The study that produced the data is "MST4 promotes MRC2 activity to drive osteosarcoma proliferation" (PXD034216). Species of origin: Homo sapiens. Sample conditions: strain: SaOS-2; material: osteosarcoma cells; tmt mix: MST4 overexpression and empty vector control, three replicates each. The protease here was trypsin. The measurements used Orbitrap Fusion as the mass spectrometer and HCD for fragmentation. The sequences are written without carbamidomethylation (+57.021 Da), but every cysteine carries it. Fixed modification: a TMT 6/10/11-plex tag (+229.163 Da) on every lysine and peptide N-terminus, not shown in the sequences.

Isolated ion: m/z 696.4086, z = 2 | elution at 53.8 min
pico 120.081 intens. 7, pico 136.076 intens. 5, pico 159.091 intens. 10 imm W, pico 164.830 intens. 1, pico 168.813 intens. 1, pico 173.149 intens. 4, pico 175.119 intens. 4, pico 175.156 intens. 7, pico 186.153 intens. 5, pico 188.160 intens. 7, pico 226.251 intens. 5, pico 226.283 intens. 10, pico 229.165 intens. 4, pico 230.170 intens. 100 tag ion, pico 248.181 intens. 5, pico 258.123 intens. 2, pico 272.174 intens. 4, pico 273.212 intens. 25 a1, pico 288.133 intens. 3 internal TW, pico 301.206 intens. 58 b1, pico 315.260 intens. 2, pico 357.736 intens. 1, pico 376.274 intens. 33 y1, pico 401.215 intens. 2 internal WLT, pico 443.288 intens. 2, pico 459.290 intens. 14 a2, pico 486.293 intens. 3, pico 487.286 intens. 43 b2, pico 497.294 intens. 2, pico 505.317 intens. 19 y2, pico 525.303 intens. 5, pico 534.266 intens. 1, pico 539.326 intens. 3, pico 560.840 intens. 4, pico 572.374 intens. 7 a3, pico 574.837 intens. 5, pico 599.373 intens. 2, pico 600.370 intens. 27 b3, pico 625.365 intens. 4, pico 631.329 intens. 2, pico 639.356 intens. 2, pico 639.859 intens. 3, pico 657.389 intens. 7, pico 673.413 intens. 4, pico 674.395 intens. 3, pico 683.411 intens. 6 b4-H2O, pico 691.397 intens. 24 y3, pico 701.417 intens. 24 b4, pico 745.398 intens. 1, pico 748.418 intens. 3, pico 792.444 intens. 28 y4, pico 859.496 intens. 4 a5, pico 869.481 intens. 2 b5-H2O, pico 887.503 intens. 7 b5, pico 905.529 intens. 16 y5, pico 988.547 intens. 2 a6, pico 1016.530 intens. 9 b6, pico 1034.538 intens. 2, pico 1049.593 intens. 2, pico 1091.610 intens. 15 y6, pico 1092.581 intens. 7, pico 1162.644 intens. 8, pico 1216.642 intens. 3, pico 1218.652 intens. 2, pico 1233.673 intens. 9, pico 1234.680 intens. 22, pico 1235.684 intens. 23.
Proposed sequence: AWLTWEK
Confidence in the match: 0.99
Mods: only the fixed ones
Elemental formula: C62[13C]8H104N12[15N]2O15
Precursor error: +0.8 ppm
Backbone bonds with an ion: 6 of 6
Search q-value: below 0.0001
Protein match: Retinoblastoma-associated protein (RB1, P06400)
Species: Homo sapiens
Residues the ladder does not order: none